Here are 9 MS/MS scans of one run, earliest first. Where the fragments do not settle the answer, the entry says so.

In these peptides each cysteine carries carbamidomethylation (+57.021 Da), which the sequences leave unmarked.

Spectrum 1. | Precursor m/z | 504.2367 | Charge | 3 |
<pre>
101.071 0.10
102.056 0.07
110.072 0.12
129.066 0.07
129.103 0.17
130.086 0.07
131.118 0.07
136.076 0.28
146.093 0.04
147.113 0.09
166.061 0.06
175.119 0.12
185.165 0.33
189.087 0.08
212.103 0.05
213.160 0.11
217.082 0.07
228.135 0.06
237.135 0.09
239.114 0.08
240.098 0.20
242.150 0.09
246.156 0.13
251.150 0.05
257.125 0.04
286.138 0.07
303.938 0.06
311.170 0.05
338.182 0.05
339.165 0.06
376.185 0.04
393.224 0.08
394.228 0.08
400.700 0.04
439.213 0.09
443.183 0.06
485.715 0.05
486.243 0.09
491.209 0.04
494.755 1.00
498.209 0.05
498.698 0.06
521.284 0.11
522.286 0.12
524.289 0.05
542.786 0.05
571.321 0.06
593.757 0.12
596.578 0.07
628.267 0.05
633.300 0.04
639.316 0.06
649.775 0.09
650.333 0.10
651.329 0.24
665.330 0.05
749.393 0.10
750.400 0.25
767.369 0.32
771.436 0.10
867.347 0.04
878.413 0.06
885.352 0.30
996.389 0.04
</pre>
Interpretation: VLADVQPCHDNDK - 0.99
Molecular formula: C62H99N19O23S
Mass error: +0.1 ppm
Matched intensity: 26%
Organism: Mus musculus
Observed mass: 1509.688 Da
Peaks accounted for: 101.071 is Q immonium | 110.072 is H immonium | 129.103 is y1-H2O | 130.086 is y1-NH3 | 147.113 is y1 | 185.165 is a2 | 213.160 is b2 | 286.138 is ADV internal | 376.185 is y3 | 443.183 is y7++ | 491.209 is y4 | 498.209 is y8-H2O++ | 498.698 is y8-NH3++ | 628.267 is y5 | 649.775 is y11++ | 867.347 is y7-H2O | 885.352 is y7 | 996.389 is y8-NH3

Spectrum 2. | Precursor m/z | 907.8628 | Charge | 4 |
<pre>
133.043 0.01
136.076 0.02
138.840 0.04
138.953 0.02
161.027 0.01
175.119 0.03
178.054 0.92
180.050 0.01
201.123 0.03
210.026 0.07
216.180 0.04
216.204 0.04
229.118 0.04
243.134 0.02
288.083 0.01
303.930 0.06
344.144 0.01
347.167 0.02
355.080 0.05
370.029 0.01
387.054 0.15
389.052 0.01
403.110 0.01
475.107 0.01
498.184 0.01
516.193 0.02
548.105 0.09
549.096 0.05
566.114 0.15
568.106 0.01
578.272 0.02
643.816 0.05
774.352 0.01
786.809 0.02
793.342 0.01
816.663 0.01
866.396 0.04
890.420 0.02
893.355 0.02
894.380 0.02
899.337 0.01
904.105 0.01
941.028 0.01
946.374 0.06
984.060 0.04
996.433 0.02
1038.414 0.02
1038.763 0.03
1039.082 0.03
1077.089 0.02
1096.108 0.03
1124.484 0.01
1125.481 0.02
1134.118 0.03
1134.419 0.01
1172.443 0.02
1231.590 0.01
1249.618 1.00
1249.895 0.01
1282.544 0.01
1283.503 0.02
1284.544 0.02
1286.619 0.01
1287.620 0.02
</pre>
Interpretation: LDDGDYLCDDGCHNSCPSCTPGQTQHYKGDR - 0.90
Molecular formula: C144H214N46O57S4
Mass error: +2.1 ppm
Matched intensity: 13%
Organism: Mus musculus
Observed mass: 3627.422 Da
Peaks accounted for: 133.043 is C(cam) immonium | 136.076 is Y immonium | 175.119 is y1 | 201.123 is a2 | 229.118 is b2 | 344.144 is b3 | 347.167 is y3 | 498.184 is b5-H2O | 516.193 is b5 | 643.816 is y11++ | 774.352 is y13++ | 866.396 is y15++ | 946.374 is y24+++ | 984.060 is y25+++ | 1038.414 is y26+++ | 1134.118 is y29+++ | 1172.443 is y30+++ | 1286.619 is y11 | 1287.620 is y11 13C

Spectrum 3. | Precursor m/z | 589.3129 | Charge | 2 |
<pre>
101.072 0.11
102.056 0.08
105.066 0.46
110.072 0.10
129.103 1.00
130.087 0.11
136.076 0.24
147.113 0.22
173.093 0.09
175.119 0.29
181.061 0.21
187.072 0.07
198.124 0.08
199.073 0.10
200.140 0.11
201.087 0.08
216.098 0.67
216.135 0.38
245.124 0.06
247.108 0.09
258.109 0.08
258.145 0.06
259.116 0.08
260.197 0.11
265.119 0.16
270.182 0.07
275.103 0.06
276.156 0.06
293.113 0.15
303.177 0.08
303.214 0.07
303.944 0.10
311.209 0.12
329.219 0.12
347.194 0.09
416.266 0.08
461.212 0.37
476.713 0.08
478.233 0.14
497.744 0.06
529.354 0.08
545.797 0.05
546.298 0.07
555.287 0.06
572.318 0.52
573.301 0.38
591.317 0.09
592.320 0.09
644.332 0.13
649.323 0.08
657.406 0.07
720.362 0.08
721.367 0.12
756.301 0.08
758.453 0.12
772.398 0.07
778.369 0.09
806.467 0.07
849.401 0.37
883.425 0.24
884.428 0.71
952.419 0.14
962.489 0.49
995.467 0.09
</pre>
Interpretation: SKLAEMEEIK - 0.99
Molecular formula: C50H88N12O18S
Mass error: +4.4 ppm
Matched intensity: 31%
Organism: Mus musculus
Observed mass: 1176.611 Da
Peaks accounted for: 102.056 is E immonium | 129.103 is y1-H2O | 130.087 is y1-NH3 | 147.113 is y1 | 198.124 is b2-H2O | 216.135 is b2 | 260.197 is y2 | 311.209 is b3-H2O | 329.219 is b3 | 545.797 is y9++ | 546.298 is y9++ 13C | 649.323 is y5 | 778.369 is y6 | 849.401 is y7 | 962.489 is y8

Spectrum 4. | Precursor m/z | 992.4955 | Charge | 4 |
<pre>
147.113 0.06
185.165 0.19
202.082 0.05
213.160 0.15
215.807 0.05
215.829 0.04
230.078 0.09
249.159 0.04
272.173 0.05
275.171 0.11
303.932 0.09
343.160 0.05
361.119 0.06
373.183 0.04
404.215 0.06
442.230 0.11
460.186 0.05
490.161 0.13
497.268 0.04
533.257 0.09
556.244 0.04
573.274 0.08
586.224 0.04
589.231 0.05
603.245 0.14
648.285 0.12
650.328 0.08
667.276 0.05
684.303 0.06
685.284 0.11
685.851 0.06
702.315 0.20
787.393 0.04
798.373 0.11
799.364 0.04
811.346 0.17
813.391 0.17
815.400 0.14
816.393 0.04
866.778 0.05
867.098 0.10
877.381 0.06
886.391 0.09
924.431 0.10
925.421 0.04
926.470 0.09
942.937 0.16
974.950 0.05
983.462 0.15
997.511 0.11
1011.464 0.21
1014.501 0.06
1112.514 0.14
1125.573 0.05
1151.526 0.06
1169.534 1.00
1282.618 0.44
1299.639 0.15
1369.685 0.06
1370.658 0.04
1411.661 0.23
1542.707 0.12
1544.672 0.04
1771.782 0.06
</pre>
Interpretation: IYTLSSNKPQRPGFSHENIQGGGEPFQALYNYTPR - 0.60
Observed mass: 3965.953 Da
Peaks accounted for: 249.159 is a2 | 272.173 is y2 | 650.328 is y5 | 798.373 is y14-NH3++ | 813.391 is y6 | 926.470 is y7 | 997.511 is y8 | 1014.501 is b28+++ | 1125.573 is y9 | 1282.618 is y23-H2O++ | 1299.639 is b24++ | 1369.685 is y11

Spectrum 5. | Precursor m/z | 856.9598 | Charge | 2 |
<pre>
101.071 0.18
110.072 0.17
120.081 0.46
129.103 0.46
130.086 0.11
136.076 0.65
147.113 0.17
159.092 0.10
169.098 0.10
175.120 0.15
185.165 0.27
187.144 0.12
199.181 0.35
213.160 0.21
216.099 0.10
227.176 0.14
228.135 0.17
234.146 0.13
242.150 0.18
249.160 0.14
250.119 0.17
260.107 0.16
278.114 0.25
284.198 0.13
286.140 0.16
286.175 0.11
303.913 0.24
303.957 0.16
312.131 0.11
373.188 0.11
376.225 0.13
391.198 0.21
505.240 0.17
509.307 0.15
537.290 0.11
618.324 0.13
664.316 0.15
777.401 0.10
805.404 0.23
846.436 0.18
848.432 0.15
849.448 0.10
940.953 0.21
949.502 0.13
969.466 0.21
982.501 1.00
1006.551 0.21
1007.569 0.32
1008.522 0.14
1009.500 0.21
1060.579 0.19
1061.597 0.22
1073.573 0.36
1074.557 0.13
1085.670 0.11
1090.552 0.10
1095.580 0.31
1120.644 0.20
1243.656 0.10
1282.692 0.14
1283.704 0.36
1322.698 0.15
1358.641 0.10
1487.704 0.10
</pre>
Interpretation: NYLNILPGEFYITR - 0.90
Molecular formula: C81H121N19O22
Mass error: +6.8 ppm
Matched intensity: 32%
Observed mass: 1711.905 Da
Peaks accounted for: 120.081 is F immonium | 136.076 is Y immonium | 175.120 is y1 | 250.119 is a2 | 260.107 is b2-H2O | 278.114 is b2 | 373.188 is b3-H2O | 391.198 is b3 | 505.240 is b4 | 618.324 is b5 | 848.432 is prec-NH3++ | 982.501 is y8 | 1095.580 is y9 | 1322.698 is y11

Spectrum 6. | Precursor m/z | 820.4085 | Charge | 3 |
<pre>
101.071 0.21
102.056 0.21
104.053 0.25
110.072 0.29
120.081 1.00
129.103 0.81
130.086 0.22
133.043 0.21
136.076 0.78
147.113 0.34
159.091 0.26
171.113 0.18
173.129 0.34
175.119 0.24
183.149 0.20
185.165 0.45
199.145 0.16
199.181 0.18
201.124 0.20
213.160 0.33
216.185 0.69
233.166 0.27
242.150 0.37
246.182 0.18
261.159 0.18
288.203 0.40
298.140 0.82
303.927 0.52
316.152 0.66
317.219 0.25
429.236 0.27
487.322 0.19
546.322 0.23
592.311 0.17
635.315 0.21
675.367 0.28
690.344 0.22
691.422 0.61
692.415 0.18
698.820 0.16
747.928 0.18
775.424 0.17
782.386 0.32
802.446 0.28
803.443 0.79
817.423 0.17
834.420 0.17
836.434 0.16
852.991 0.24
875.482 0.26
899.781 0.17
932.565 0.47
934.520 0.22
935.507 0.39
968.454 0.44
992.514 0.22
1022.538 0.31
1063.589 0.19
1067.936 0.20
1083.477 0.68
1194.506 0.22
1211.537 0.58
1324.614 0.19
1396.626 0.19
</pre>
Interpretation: VVGIHMQGIGCDEMLQGFAVAVK - 0.90
Molecular formula: C107H175N29O31S3
Mass error: -5.5 ppm
Matched intensity: 36%
Organism: Mus musculus
Observed mass: 2458.204 Da
Peaks accounted for: 101.071 is Q immonium | 102.056 is E immonium | 104.053 is M immonium | 110.072 is H immonium | 120.081 is F immonium | 129.103 is y1-H2O | 130.086 is y1-NH3 | 133.043 is C(cam) immonium | 147.113 is y1 | 199.145 is b2 | 242.150 is AVA internal | 246.182 is y2 | 317.219 is y3 | 487.322 is y5 | 691.422 is y7 | 698.820 is b13++ | 802.446 is y8-NH3 | 932.565 is y9 | 935.507 is b9 | 968.454 is y18-H2O++ | 1063.589 is y10 | 1396.626 is b13

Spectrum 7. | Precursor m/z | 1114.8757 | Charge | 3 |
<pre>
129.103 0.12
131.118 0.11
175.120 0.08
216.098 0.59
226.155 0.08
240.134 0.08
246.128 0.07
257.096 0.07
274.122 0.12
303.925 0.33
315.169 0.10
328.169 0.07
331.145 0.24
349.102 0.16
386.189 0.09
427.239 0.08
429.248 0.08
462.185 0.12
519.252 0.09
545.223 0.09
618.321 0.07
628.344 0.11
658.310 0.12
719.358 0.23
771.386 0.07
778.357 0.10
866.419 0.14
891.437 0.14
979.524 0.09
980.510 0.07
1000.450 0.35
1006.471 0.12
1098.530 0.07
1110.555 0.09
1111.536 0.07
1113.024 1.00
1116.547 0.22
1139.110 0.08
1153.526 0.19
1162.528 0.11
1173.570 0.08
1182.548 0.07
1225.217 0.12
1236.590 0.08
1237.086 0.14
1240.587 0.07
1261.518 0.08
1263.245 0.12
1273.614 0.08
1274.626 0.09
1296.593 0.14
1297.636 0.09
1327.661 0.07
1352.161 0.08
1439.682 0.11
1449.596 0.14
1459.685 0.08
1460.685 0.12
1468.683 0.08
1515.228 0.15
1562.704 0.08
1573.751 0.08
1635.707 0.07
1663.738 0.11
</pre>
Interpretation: SQVPMVVMPHGGPHSSFVTAWMLFPAMLCK - 0.60
Observed mass: 3341.605 Da
Peaks accounted for: 129.103 is y1-H2O | 216.098 is b2 | 315.169 is b3 | 719.358 is y6 | 771.386 is b15++ | 866.419 is y7 | 979.524 is y8 | 1110.555 is y9 | 1173.570 is b22-H2O++ | 1182.548 is b22++ | 1352.161 is b25-H2O++

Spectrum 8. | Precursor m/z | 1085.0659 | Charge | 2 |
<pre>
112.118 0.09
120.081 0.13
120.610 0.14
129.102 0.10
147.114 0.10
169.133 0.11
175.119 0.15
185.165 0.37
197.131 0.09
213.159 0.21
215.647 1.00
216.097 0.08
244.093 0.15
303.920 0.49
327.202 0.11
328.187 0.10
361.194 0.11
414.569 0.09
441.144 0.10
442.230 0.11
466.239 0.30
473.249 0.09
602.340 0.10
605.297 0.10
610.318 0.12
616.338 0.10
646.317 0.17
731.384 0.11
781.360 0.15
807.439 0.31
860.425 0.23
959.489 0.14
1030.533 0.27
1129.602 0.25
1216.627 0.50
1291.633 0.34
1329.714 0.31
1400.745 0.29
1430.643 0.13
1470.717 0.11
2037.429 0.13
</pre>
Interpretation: VIDNPTEALSVAVEEGLAWR - 0.99
Molecular formula: C96H153N25O32
Mass error: +2.7 ppm
Matched intensity: 40%
Organism: Mus musculus
Observed mass: 2168.117 Da
Peaks accounted for: 175.119 is y1 | 185.165 is a2 | 213.159 is b2 | 328.187 is b3 | 361.194 is y2 | 442.230 is b4 | 602.340 is y5 | 731.384 is y6 | 860.425 is y7 | 959.489 is y8 | 1030.533 is y9 | 1129.602 is y10 | 1216.627 is y11 | 1329.714 is y12 | 1400.745 is y13

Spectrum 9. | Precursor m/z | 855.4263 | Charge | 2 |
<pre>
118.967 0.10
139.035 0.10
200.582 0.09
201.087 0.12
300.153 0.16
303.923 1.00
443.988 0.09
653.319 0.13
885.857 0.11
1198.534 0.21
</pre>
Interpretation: EAVVLPMWMPDFFK - 0.90
Molecular formula: C83H120N16O19S2
Mass error: +1.4 ppm
Matched intensity: 29%
Organism: Mus musculus
Observed mass: 1708.838 Da
Peaks accounted for: 201.087 is b2 | 300.153 is b3 | 653.319 is y5 | 1198.534 is y9

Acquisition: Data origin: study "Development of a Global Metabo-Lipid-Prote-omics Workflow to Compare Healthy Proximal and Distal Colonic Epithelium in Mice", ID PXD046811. Organism: Mus musculus. The sample: genotype: wild type; health: healthy. Enzymatic digestion was performed using trypsin. The measurements used Q Exactive HF-X as the mass spectrometer and HCD for fragmentation.